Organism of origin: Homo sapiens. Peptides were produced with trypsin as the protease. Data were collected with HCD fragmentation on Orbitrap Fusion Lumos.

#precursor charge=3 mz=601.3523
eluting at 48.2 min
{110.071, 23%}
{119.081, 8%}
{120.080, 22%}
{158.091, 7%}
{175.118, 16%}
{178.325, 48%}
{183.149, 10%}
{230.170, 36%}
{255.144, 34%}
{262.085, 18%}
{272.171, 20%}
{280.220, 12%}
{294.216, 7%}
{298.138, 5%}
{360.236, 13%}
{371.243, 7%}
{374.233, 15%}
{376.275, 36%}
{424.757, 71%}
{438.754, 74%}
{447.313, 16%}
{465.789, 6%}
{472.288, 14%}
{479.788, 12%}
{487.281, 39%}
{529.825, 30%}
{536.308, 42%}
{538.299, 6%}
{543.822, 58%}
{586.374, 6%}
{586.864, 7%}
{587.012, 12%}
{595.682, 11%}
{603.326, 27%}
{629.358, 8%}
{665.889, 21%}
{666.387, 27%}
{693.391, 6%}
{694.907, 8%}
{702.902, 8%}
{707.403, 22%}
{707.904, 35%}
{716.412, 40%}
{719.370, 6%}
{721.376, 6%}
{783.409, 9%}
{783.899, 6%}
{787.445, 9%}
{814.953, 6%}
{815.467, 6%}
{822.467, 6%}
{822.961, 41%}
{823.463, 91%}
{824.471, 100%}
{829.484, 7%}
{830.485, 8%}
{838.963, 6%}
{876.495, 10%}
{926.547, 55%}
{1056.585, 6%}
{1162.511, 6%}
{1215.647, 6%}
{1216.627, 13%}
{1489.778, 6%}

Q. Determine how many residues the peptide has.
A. It has 11 residues.

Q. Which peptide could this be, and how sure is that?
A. (tmt)-K(tmt)C(cam)EPIIMTVPR (99%)

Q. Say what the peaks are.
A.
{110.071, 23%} [n/a]
{119.081, 8%} [n/a]
{120.080, 22%} [n/a]
{158.091, 7%} [y_1-NH3]
{175.118, 16%} [y_1]
{178.325, 48%} [n/a]
{183.149, 10%} [n/a]
{230.170, 36%} [whole tag]
{255.144, 34%} [y_2-NH3]
{262.085, 18%} [n/a]
{272.171, 20%} [y_2]
{280.220, 12%} [n/a]
{294.216, 7%} [b_1²⁺]
{298.138, 5%} [n/a]
{360.236, 13%} [n/a]
{371.243, 7%} [y_3]
{374.233, 15%} [b_2²⁺]
{376.275, 36%} [n/a]
{424.757, 71%} [n/a]
{438.754, 74%} [b_3²⁺]
{447.313, 16%} [n/a]
{465.789, 6%} [n/a]
{472.288, 14%} [y_4]
{479.788, 12%} [n/a]
{487.281, 39%} [b_4²⁺]
{529.825, 30%} [n/a]
{536.308, 42%} [n/a]
{538.299, 6%} [n/a]
{543.822, 58%} [b_5²⁺]
{586.374, 6%} [n/a]
{586.864, 7%} [n/a]
{587.012, 12%} [n/a]
{595.682, 11%} [p-NH3³⁺]
{603.326, 27%} [y_5]
{629.358, 8%} [n/a]
{665.889, 21%} [b_7²⁺]
{666.387, 27%} [b_7²⁺ M+1]
{693.391, 6%} [n/a]
{694.907, 8%} [n/a]
{702.902, 8%} [n/a]
{707.403, 22%} [b_8-H2O²⁺]
{707.904, 35%} [b_8-NH3²⁺]
{716.412, 40%} [y_6]
{719.370, 6%} [n/a]
{721.376, 6%} [n/a]
{783.409, 9%} [n/a]
{783.899, 6%} [n/a]
{787.445, 9%} [n/a]
{814.953, 6%} [n/a]
{815.467, 6%} [n/a]
{822.467, 6%} [n/a]
{822.961, 41%} [n/a]
{823.463, 91%} [n/a]
{824.471, 100%} [n/a]
{829.484, 7%} [y_7]
{830.485, 8%} [n/a]
{838.963, 6%} [n/a]
{876.495, 10%} [b_3]
{926.547, 55%} [y_8]
{1056.585, 6%} [n/a]
{1162.511, 6%} [n/a]
{1215.647, 6%} [n/a]
{1216.627, 13%} [n/a]
{1489.778, 6%} [n/a]

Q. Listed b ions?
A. b1, b2, b3, b4, b5 and b7.